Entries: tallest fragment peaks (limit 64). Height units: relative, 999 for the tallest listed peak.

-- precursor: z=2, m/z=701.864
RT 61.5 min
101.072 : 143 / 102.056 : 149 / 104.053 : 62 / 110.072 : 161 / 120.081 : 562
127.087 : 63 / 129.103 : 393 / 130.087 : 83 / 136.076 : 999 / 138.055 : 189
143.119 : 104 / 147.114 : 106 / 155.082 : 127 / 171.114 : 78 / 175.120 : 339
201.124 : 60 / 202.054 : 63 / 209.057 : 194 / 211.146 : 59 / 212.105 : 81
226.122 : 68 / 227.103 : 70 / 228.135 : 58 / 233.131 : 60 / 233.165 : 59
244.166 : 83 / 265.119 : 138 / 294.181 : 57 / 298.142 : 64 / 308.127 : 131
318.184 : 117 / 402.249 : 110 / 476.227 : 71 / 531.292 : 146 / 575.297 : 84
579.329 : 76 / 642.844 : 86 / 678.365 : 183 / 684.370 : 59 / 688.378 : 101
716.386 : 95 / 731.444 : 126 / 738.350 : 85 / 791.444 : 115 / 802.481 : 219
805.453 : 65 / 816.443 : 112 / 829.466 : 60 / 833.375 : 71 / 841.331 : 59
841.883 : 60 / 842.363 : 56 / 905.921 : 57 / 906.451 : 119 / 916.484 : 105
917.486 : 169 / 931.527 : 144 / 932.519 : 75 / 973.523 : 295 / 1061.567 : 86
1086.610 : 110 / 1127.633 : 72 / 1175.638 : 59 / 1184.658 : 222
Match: AM(ox)GPLTQLVWDR (90%)
Theoretical neutral mass: 1401.7075 Da; Intensity explained: 19%; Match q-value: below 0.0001; Taxon: Saccharomyces cerevisiae; Observed mass: 1401.713 Da; Order not shown by the fragments: A1-M2, P4-L5, W10-D11
Fragment matches:
- 175.120: y(1)
- 476.227: y(3)
- 575.297: y(4)
- 688.378: y(5)
- 816.443: y(6)
- 917.486: y(7)
- 1127.633: y(9)
- 1184.658: y(10)
- 155.082: b(2)-64
- 212.105: b(3)-64
- 101.072: immonium Q
- 104.053: immonium M
Probably mixed in: LGFLGSLHASVFR, charge 2, m/z 702.40; its peaks: b(2) 171.114, b(3) 318.184, y(5) 579.329, y(6) 716.386, y(9) 973.523, y(10) 1086.610

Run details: Source organism: Saccharomyces cerevisiae. Sample conditions: material: mitochondria; genotype: wild type; method: Orbitrap Exploris 480, DDA positive mode. Digestion protease: trypsin. Ions fragmented via HCD.